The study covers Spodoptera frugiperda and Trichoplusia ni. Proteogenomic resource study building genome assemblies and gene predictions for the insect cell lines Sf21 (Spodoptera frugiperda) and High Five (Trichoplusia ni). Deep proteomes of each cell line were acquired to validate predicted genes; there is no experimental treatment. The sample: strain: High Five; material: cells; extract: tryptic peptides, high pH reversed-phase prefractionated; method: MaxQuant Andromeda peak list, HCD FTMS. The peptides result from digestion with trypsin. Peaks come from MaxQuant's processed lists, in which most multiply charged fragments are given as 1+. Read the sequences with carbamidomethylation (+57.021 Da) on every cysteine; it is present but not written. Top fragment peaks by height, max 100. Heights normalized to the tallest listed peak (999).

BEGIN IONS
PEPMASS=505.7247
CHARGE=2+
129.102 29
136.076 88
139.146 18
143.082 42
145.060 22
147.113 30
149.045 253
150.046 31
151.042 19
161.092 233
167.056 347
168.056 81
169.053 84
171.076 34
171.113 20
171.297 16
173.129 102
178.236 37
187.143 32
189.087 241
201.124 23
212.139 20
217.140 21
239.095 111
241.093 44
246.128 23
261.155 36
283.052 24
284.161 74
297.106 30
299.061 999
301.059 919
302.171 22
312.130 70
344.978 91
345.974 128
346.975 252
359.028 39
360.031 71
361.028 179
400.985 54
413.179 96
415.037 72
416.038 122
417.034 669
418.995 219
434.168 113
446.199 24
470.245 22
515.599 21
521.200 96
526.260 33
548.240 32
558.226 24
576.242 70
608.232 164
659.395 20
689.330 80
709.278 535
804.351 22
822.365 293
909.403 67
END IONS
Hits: {"TSLTSSHYD": "99%"}
PTMs: none | Elemental formula: C42H63N11O18 | Precursor error: -0.4 ppm | Matched intensity: 28% | Bonds covered: 7 of 8 | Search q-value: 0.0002 | Protein match: Serine/threonine-protein kinase 10-like (LOC113505713, A0A7E5WVK8) | Position in protein: 1356-1364 | Species: Trichoplusia ni | Order taken from the database: Y8-D9
Fragment assignments: 297.106 = y2, 434.168 = y3, 521.200 = y4, 608.232 = y5, 709.278 = y6, 822.365 = y7, 909.403 = y8, 189.087 = b2, 302.171 = b3, 804.351 = y7-H2O, 446.199 = y8-H2O++, 171.076 = b2-H2O, 284.161 = b3-H2O, 161.092 = a2, 312.130 = SSH internal, 413.179 = TSSH internal, 136.076 = imm. Y